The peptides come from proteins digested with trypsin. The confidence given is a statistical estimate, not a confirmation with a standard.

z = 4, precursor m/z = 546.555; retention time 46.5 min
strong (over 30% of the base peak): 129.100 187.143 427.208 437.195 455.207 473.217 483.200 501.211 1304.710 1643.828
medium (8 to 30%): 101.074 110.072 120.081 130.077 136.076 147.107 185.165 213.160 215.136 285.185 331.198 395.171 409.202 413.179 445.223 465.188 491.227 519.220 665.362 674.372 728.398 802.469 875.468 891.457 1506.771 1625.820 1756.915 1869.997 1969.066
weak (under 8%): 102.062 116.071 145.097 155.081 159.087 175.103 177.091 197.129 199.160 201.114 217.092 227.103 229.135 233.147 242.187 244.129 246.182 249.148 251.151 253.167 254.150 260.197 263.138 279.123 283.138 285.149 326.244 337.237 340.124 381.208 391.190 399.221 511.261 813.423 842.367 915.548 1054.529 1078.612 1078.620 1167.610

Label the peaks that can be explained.
260.20 [y2 +LK]; 674.37 [y6]; 802.47 [y7 +K]; 915.55 [y8 +L]; 1078.61 [y9 +Y]; 1304.71 [y11 +PE]; 1506.77 [y13 +SD]; 1643.83 [y14 +H]; 1756.92 [y15 +L]; 1870.00 [y16 +I]; 1969.07 [y17 +V]; 215.14 [b2 +TL]; 242.19 [y2-H2O]; 1625.82 [y14-H2O]; 197.13 [b2-H2O]; 187.14 [a2]; 326.24 [int LVI]; 340.12 [int HSD]; 110.07 [imm(H)]; 136.08 [imm(Y)]

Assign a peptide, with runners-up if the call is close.
TLVILHSDPEYLKDVEALK
ID confidence: 0.99